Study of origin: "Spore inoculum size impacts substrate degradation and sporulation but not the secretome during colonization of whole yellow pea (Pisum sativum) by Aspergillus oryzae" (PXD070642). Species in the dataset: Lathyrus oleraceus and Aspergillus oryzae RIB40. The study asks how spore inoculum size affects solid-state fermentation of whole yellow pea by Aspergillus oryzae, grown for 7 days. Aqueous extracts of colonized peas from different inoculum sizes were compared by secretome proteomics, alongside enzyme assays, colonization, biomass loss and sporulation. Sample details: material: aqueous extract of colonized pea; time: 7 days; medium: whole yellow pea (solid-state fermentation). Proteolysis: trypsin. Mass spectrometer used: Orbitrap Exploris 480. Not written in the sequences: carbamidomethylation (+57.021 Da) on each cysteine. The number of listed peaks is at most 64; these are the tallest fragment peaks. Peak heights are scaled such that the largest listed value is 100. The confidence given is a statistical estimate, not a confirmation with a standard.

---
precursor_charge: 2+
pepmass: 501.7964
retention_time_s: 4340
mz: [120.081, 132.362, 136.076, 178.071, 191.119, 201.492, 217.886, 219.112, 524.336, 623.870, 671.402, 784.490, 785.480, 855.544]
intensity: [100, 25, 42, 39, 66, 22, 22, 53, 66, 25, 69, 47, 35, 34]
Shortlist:
* FALFHVLR [80%]
Annotated peaks:
524.34  y4
671.40  y5
784.49  y6
219.11  b2
191.12  a2
120.08  imm(F)